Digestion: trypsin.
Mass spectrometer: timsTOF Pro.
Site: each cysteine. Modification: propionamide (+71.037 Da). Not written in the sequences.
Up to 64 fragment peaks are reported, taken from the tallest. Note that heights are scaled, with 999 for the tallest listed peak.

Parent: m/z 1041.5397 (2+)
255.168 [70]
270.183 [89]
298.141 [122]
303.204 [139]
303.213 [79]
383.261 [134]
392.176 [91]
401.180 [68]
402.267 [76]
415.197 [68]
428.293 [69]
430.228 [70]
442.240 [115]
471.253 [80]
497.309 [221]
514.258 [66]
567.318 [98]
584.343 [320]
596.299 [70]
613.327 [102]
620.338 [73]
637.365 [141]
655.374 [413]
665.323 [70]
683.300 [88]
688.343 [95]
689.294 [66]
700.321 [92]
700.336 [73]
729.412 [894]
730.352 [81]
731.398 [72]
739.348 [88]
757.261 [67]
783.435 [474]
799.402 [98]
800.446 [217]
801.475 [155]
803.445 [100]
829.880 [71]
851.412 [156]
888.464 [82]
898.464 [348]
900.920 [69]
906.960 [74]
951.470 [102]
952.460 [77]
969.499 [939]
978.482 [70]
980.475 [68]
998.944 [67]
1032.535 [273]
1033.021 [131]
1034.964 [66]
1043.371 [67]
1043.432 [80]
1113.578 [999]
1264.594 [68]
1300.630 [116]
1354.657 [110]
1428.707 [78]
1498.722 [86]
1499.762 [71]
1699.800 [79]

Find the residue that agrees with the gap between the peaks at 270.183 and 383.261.
The residue mass of leucine or isoleucine (L/I) is 113.084, which matches the gap of 113.078.

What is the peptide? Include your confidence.
VAVINSAQDAPSEAPTEVGVK
Match probability: 0.99
Next best: -

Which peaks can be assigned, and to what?
1113.578 -> y11, 969.499 -> b10, 729.412 -> y7, 783.435 -> b8, 655.374 -> b7, 898.464 -> b9, 584.343 -> b6, 1032.535 -> precursor-H2O^2+, 497.309 -> b5, 800.446 -> y8, 637.365 -> b7-H2O, 303.204 -> y3, 383.261 -> b4, 1033.021 -> precursor-NH3^2+, 298.141 -> EAP internal, 951.470 -> b10-H2O, 567.318 -> b6-NH3, 270.183 -> b3, 1498.722 -> y15, 1699.800 -> y17, 952.460 -> b10-NH3, 402.267 -> y4, 906.960 -> y18^2+, 401.180 -> NSAQ internal, 1264.594 -> b13-H2O

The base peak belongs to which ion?
The ion y11 accounts for m/z 1113.578: the last 11 residues (PSEAPTEVGVK), charge 1+.

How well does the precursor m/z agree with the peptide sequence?
The m/z should be 1041.5393 in theory, so the error is +0.4 ppm.

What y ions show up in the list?
y3, y4, y7, y8, y11, y15, y17 and y18.

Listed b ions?
b3, b4, b5, b6, b7, b8, b9 and b10.